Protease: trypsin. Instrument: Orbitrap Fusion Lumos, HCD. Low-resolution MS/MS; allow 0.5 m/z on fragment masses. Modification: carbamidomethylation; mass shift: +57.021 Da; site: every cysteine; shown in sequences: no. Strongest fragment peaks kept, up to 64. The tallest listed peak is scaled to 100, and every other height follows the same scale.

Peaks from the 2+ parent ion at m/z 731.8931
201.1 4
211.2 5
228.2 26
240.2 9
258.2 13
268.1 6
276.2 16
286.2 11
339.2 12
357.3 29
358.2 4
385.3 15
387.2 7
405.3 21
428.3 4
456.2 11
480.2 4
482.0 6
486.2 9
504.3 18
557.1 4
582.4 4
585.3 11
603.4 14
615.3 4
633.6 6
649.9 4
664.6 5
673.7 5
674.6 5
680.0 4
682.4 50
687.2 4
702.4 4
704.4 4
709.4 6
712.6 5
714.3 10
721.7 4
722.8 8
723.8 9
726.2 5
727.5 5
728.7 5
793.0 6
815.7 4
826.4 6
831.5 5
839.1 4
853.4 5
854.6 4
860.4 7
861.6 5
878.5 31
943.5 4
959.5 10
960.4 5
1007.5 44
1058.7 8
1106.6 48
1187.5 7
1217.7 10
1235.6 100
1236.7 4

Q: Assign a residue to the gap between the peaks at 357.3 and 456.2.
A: They sit 98.9 apart, and that matches valine (V) (residue mass 99.1).

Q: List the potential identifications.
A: VKEVEFQVVEEK
Assignment confidence: firm, 99%

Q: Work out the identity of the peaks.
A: 276.2 y2, 405.3 y3, 504.3 y4, 603.4 y5, 878.5 y7, 1007.5 y8, 1106.6 y9, 1235.6 y10, 682.4 y11^2, 228.2 b2, 357.3 b3, 456.2 b4, 585.3 b5, 959.5 b8, 1058.7 b9, 1187.5 b10, 258.2 y2-H2O, 387.2 y3-H2O, 486.2 y4-H2O, 1217.7 y10-H2O, 211.2 b2-NH3, 339.2 b3-H2O, 428.3 a4, 704.4 a6, 714.3 b6-H2O or y6-NH3, 358.2 b3+i, 960.4 b8+i, 1236.7 y10+i

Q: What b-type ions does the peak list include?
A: b2, b3, b4, b5, b8, b9 and b10.

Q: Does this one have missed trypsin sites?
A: The count is 1, after K2.